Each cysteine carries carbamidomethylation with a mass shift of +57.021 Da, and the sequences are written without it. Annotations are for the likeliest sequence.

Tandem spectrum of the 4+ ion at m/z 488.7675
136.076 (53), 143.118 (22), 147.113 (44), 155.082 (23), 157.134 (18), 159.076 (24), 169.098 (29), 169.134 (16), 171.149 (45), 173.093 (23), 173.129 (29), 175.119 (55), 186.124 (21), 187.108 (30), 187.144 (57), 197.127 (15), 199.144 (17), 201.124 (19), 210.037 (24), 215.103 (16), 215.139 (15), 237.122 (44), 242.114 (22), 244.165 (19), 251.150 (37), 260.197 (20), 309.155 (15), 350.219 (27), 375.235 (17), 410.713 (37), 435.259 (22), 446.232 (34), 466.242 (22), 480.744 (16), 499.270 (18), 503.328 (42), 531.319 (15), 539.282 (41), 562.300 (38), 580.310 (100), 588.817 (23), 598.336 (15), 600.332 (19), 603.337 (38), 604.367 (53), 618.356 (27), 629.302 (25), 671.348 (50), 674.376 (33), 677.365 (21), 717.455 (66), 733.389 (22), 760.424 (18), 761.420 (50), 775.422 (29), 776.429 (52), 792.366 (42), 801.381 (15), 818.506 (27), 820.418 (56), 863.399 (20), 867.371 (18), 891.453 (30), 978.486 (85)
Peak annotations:
y1 +R	175.119
y3 +TV	375.235
y4 +K	503.328
y5 +D	618.356
y6 +D	733.389
y7 +S	820.418
y7 2+	410.713
y8 +A	891.453
y8 2+	446.232
y9 +S	978.486
y10 2+ +V	539.282
y11 2+ +V	588.817
b2 +LH	251.150
b3 +V	350.219
b5 +TE	580.310
b6 +P	677.365
b7 +V	776.429
y9-H2O 2+	480.744
b5-H2O	562.300
Candidate: LHVTEPVVVSASDDKTVR
Assignment confidence: near certain, 99%
Competing matches: none
Modified residues: none | Molecular formula: C84H142N24O29 | Theoretical neutral mass: 1951.0375 Da | Mass error: +1.8 ppm | Matched intensity: 38% | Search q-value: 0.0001 | Protein match: Pre-mRNA-processing factor 19 (TGGT1_320210, A0A125YIX6) | Residues: 262-279 | Taxon: Toxoplasma gondii | Precursor neutral mass: 1951.041 Da | Residues the ladder does not order: L1-H2, T4-E5, T16-V17

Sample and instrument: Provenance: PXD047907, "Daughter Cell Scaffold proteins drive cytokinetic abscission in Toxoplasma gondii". Origin (species): Toxoplasma gondii GT1. Sample details: material: tachyzoites. The proteins had been digested by trypsin. Instrument | Q Exactive.